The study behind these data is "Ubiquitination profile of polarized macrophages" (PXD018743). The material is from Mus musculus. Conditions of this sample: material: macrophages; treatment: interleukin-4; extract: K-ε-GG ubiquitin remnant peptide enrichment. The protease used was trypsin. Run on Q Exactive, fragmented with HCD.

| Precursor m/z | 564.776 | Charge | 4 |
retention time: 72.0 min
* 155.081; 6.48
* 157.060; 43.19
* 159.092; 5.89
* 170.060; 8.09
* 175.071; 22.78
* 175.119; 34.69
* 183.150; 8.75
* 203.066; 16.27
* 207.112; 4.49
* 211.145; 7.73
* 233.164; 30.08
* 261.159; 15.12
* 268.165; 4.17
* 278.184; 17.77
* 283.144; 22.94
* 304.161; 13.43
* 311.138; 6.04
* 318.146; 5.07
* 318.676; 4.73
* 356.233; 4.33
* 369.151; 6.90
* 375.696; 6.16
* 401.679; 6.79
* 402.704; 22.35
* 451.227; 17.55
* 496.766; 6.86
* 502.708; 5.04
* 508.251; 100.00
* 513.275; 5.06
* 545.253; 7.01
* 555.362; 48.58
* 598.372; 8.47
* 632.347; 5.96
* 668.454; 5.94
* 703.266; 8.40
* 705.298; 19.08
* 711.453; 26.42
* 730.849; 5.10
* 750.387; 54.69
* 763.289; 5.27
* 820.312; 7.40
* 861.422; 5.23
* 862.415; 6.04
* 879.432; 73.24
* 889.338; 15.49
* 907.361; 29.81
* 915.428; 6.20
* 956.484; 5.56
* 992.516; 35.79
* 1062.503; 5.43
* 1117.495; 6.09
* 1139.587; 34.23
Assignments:
y(1)	175.119
y(2)	304.161
y(3)	451.227
y(4)	508.251
y(5)	750.387
y(5)++	375.696
y(6)	879.432
y(7)	992.516
y(7)++	496.766
y(8)	1139.587
b(2)	203.066
b(6)	703.266
b(8)	907.361
b(9)++	502.708
b(10)	1117.495
y(6)-H2O	861.422
y(6)-NH3	862.415
b(8)-H2O	889.338
a(2)	175.071
internal GP	155.081
internal PI-CO	183.150
internal PI	211.145
internal IF-CO	233.164
internal IF	261.159
internal GPI	268.165
Candidate: SDDFHTFGPIFLEK[GG]GFER, 0.99
Mods: a diglycine remnant of ubiquitin on K14
Matched intensity: 64%
Cleavages seen: 12 of 17
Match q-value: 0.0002
Neutral mass: 2255.075 Da